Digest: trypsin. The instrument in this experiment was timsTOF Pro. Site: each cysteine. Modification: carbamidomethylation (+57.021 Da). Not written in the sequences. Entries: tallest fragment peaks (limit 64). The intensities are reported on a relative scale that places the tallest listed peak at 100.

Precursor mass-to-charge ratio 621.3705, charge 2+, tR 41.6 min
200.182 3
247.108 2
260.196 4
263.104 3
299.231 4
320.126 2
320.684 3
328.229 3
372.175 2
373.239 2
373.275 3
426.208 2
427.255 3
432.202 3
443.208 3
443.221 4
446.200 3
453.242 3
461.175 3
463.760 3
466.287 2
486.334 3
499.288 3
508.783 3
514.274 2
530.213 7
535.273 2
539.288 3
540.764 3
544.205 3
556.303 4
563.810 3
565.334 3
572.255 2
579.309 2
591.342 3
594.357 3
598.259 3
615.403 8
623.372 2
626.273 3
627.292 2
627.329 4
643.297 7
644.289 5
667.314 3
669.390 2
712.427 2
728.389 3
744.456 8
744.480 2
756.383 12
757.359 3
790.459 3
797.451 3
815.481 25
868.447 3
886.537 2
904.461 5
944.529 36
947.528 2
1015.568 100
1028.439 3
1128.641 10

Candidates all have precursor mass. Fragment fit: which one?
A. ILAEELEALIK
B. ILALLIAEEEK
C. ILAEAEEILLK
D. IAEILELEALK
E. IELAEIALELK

ILAEAEEILLK, candidate C. Matched b and y ions by option: 9 for A, 3 for B, 11 for C, 5 for D and 7 for E.

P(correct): 0.99
Peaks accounted for: 260.196 -> y2 | 373.275 -> y3 | 615.403 -> y5 | 744.456 -> y6 | 815.481 -> y7 | 944.529 -> y8 | 1015.568 -> y9 | 1128.641 -> y10 | 427.255 -> b4 | 627.329 -> b6 | 756.383 -> b7 | 463.760 -> y8-H2O²⁺ | 499.288 -> y9-H2O²⁺ | 372.175 -> EEI internal